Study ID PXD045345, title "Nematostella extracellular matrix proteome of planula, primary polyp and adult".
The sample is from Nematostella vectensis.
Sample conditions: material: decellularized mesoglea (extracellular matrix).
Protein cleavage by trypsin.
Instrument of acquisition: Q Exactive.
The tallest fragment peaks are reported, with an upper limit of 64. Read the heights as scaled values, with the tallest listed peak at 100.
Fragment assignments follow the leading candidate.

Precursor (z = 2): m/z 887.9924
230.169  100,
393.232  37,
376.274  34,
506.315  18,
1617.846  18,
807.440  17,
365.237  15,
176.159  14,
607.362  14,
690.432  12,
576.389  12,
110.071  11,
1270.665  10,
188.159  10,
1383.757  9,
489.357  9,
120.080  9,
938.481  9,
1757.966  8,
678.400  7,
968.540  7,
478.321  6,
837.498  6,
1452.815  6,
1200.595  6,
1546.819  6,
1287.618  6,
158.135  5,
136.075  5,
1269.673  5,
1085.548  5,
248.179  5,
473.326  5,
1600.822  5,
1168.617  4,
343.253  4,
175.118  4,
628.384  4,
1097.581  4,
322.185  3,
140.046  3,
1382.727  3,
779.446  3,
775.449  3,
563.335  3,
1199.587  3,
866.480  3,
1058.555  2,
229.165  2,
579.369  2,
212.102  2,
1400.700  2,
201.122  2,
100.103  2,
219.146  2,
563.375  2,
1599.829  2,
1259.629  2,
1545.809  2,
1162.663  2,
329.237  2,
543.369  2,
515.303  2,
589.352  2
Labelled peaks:
y_1	376.274
y_2	489.357
y_3	576.389
y_4	690.432
y_5	837.498
y_6	968.540
y_7	1097.581
y_8	1168.617
y_9	1269.673
b_1	393.232
b_2	506.315
b_3	607.362
b_4	678.400
b_5	807.440
b_6	938.481
b_7	1085.548
b_8	1199.587
b_3-18	589.352
a_1	365.237
a_2	478.321
a_3	579.369
a_5	779.446
int SL	201.122
Imm-F	120.080
Imm-Y	136.075
tag ion	230.169
Candidate sequences:
* (tmt)-YLTAEMFNSLK(tmt) (almost certain, 99%)
Formula: C76[13C]8H133N15[15N]2O22S; Matched intensity: 66%; Cleavages seen: 10 of 10; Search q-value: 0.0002; Residues the ladder does not order: none